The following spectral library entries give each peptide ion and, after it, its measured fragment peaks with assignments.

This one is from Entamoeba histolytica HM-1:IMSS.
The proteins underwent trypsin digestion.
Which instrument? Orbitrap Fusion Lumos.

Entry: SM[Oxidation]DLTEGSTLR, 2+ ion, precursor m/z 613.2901
129.102 18
136.039 16
143.082 18
147.113 15
154.050 36
154.098 9
155.081 15
171.076 20 b2-CH4SO
172.108 18
175.119 14 y1
182.092 21
200.038 11
200.103 29
235.075 42 b2
244.213 10
281.161 11
282.145 11
286.104 16 b3-CH4SO
299.172 26
300.203 9
350.102 64 b3
357.068 11
435.191 9
533.304 38 y5
571.798 19
579.281 10
581.290 15 parent-CH4SO^2+
603.798 9
604.298 9
662.349 35 y6
685.351 9
749.349 34
763.394 100 y7
798.434 10
813.348 30
862.433 21
876.478 31 y8
926.431 14
961.506 14
991.505 87 y9
Posterior probability: 99%

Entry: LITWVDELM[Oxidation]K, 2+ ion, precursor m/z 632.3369
136.076 33
143.118 6
147.113 20 y1
157.133 6
159.092 26 Imm-W
159.113 16
175.119 16
185.165 8
187.108 12
187.144 11 int. IT-CO
199.181 100 a2
200.139 9
201.123 8
215.139 12 int. IT
227.175 35 b2
228.135 11
244.213 91
258.145 10
260.139 22 int. TW-CO
285.087 6
288.134 22 int. TW
294.148 15 y2
300.203 33
302.114 6
328.223 10 b3
407.233 10 y3
429.719 6
478.246 9
536.277 7 y4
587.303 13 y5-CH4SO
651.300 22 y5
686.372 20 y6-CH4SO
750.369 37 y6
765.379 6
858.428 8
872.452 15 y7-CH4SO
936.447 14 y7
955.485 13
973.497 38 y8-CH4SO
1037.496 31 y8
Posterior probability: 99%

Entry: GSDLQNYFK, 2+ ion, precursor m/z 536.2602
117.066 17 a2
120.081 31 Imm-F
127.050 9 b2-H2O
129.102 21 y1-H2O
130.086 11 y1-NH3
136.076 13 Imm-Y
145.061 19 b2
147.113 19 y1
149.045 21
157.134 5
167.055 21
173.129 4
175.119 12
185.165 5
201.124 13
207.113 8
221.084 5
223.064 8
239.095 7
242.077 17 b3-H2O
243.109 5
244.213 11
255.146 4
260.088 12 b3
272.172 66
281.051 28
294.181 14 y2
299.062 100
300.203 8
344.976 11
359.029 15
415.037 40
457.245 7 y3
503.107 7
571.288 14 y4
681.335 5
682.319 13 y5-NH3
699.347 16 y5
812.430 11 y6
927.456 11 y7
Posterior probability: 99%

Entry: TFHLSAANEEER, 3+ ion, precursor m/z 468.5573
147.113 69
154.050 20
173.128 20
175.119 50 y1
190.053 100
199.180 20
201.124 29
221.092 18
221.129 21 a2
235.075 33
244.213 32
251.150 16
258.145 28
275.172 23
300.203 21
304.161 52 y2
358.161 17
386.182 38 b3
388.256 17
389.252 16
433.204 43 y3
511.299 17
517.308 50
544.235 16 y4-H2O
562.246 43 y4
568.289 17 b5-H2O
586.357 20
587.359 30
639.325 31 b6-H2O
657.335 22 b6
659.263 35 y5-NH3
673.388 20
676.289 41 y5
680.336 22
700.442 18
717.425 34
728.376 16 b7
745.408 41
774.446 64
787.432 19
Posterior probability: 99%

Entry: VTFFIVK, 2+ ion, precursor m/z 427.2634
97.065 3
112.112 3
120.081 100 Imm-F
128.107 23
129.102 21 y1-H2O
130.086 12 y1-NH3
136.076 5
138.091 5
147.113 25 y1
155.118 4
173.128 42 a2
183.113 4 b2-H2O
185.165 3
201.123 18 b2
209.079 3
211.181 5
218.150 8
221.128 8 int. TF-CO
228.170 4 y2-H2O
233.165 5 int. FI-CO
246.181 28 y2
249.123 13 int. TF
261.159 7 int. FI
267.121 3
267.149 9 int. FF-CO
295.144 30 int. FF
330.181 3 b3-H2O
348.119 4
359.265 14 y3
396.192 28 int. TFF
406.175 3
408.228 15 int. FFI
461.203 5
481.280 3
506.333 17 y4
509.276 10 int. TFFI
653.401 32 y5
705.354 3
706.340 10
754.448 33 y6
Posterior probability: 99%